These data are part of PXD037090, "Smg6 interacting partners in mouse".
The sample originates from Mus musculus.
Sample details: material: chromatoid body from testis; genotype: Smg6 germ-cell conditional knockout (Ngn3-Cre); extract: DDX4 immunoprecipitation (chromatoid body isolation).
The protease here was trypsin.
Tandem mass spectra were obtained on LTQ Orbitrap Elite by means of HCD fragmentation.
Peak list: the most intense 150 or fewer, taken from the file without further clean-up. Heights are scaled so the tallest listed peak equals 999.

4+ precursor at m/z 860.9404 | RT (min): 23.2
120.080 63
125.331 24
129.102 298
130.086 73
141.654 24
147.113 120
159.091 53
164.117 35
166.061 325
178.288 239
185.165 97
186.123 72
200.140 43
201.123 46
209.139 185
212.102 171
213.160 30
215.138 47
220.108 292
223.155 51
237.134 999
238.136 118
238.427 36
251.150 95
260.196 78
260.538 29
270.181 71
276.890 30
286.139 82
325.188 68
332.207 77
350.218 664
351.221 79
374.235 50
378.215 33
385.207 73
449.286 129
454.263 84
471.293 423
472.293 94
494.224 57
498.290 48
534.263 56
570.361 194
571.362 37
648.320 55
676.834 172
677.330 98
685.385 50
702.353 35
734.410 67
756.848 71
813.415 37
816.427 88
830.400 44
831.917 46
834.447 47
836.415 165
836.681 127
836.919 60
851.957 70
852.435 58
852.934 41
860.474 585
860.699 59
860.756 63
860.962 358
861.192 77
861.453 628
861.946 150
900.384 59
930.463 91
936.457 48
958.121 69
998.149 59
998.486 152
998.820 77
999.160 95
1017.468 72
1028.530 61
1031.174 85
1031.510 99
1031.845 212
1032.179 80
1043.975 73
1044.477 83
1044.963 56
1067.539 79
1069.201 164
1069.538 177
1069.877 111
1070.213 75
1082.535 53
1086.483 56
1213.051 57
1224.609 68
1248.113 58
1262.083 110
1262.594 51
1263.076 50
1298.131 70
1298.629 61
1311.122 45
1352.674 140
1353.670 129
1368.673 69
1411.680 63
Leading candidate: VHLVGIDIFTGKKYEDIC(cam)PSTHNMDVPNIK
Chance of being right: 99%
Alternatives: -
PTMs: carbamidomethylation on C18; Formula: C153H242N40O46S2; Mass error: +1.6 ppm; Bond coverage: 16 of 29; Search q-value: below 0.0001; Residues whose order the peaks leave open: V1-H2, G5-I6, I8-I17, P19-T21
Assigned peaks: 147.113 y1, 260.196 y2, 374.235 y3, 471.293 y4, 570.361 y5, 685.385 y6, 816.427 y7, 930.463 y8, 1067.539 y9, 534.263 y9++, 1352.674 y12, 676.834 y12++, 756.848 y13++, 1411.680 y24++, 998.149 y26+++, 1031.174 y27+++, 237.134 b2, 350.218 b3, 449.286 b4, 734.410 b7, 129.102 y1-H2O, 130.086 y1-NH3, 454.263 y4-NH3, 332.207 b3-H2O, 209.139 a2, 185.165 int LV-CO, 186.123 int GK, 212.102 int PN, 213.160 int LV, 223.155 int HL-CO, 251.150 int HL, 270.181 int LVG, 286.139 int GID, 325.188 int PNI, 385.207 int VGID, 120.080 imm. F, 238.136 b2 M+1, 351.221 b3 M+1, 472.293 y4 M+1, 571.362 y5 M+1, 677.330 y12++ M+1, 998.486 y26+++ M+1, 998.820 y26+++ M+2, 999.160 y26+++ M+3, 1031.510 y27+++ M+1, 1031.845 y27+++ M+2, 1032.179 y27+++ M+3, 1353.670 y12 M+1